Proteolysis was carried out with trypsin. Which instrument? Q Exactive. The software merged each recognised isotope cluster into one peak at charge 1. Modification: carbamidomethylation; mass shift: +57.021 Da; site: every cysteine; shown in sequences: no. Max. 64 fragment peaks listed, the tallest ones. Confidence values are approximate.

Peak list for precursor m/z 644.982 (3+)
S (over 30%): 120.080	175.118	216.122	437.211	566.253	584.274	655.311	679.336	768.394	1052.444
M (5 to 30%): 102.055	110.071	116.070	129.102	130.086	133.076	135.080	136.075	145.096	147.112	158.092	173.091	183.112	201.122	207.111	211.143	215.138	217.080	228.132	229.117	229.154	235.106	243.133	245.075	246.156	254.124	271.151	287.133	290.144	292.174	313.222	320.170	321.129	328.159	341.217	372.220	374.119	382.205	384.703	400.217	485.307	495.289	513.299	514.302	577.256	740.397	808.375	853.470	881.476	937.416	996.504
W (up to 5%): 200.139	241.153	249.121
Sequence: NRPTDALLDEELEFDR - 99%
Mods: none
Share of listed intensity explained: 64%
Cleavages seen: 12 of 15
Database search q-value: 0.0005
Protein: U3 small nucleolar ribonucleoprotein protein MPP10 (DASC09_010860, A0AAV5QGH2)
Position in protein: 346-361
What each peak is:
| m/z | ion |
|---|---|
| 102.055 | immonium E |
| 120.080 | immonium F |
| 158.092 | y1-17 |
| 175.118 | y1 |
| 201.122 | internal LD-28 |
| 215.138 | internal EL-28 |
| 217.080 | internal TD |
| 229.117 | internal LD |
| 243.133 | internal EL |
| 245.075 | internal DE |
| 254.124 | b2-17 |
| 271.151 | b2 |
| 290.144 | y2 |
| 328.159 | b6^2 |
| 374.119 | internal DEE |
| 384.703 | b7^2 |
| 437.211 | y3 |
| 566.253 | y4 |
| 584.274 | b5 |
| 655.311 | b6 |
| 679.336 | y5 |
| 740.397 | a7 |
| 768.394 | b7 |
| 808.375 | y6 |
| 881.476 | b8 |
| 937.416 | y7 |
| 996.504 | b9 |
| 1052.444 | y8 |